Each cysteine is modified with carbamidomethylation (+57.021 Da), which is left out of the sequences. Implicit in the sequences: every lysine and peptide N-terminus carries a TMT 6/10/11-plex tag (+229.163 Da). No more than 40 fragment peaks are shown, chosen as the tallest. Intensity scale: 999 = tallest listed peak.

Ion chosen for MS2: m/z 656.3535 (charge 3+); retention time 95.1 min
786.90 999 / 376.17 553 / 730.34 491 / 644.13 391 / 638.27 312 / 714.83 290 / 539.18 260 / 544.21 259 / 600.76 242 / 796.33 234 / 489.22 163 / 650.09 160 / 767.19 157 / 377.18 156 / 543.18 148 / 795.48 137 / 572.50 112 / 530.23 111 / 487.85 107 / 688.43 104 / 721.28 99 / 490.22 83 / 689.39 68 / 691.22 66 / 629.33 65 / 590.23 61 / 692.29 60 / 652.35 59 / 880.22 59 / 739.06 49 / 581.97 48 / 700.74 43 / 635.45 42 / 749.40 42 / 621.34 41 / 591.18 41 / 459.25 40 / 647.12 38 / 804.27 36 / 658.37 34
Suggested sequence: FDHQCGLLDIYK (prob. 99%)
Modifications: only the fixed ones; Theoretical neutral mass: 1966.0388 Da; Matched intensity: 36%; Bonds covered: 8 of 11; Species: Mus musculus; Neutral mass: 1966.039 Da
Peak labels: {"376.17": "y1", "714.83": "b10^2", "539.18": "y2", "544.21": "b7^2", "600.76": "b8^2", "796.33": "b11^2 or y11^2", "767.19": "y4", "487.85": "b6^2", "629.33": "b3", "652.35": "y3", "749.40": "y4-H2O", "459.25": "b5^2", "658.37": "b9^2"}

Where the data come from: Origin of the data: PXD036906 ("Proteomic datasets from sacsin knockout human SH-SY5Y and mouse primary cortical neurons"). In terms of species, the sample is from Mus musculus. Digestion was done with trypsin. Fragmentation: CID. Fragment m/z values are accurate only to about 0.5.